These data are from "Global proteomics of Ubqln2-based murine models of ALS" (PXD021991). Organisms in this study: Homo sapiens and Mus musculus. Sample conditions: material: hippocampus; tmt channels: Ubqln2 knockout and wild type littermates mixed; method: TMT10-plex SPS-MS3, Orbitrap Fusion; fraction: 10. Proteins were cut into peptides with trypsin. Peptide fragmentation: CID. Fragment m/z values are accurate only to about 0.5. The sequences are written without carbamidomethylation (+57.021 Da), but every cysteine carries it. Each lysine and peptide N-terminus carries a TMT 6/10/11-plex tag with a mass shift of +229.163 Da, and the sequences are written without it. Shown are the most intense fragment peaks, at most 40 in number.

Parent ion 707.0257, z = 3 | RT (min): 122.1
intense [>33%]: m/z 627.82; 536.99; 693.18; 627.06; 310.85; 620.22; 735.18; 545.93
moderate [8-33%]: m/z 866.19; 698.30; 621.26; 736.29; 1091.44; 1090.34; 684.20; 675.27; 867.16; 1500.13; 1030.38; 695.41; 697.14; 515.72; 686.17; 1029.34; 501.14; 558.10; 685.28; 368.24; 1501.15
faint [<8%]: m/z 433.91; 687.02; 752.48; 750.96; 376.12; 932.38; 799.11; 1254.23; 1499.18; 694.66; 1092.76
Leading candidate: QFLNAESAYMDPM[Oxidation]K, very high, 99%
Mods: oxidation on M13
Formula: C88[13C]8H149N19[15N]2O28S2
Precursor mass error: +1.0 ppm
Explained intensity: 69%
Cleavages seen: 7 of 13
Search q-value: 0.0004
Annotated peaks: {"310.85": "y3^2", "368.24": "y4^2", "376.12": "y1", "433.91": "y5^2", "501.14": "b7-H2O^2", "536.99": "b8-H2O^2", "545.93": "b8^2", "620.22": "y3", "621.26": "y3+i", "627.82": "b9^2", "684.20": "b10-H2O^2 or b10-NH3^2", "693.18": "b10^2", "694.66": "y10^2", "735.18": "y4", "736.29": "y4+i", "866.19": "y5", "867.16": "y5+i", "932.38": "b6", "1029.34": "y6", "1090.34": "b8"}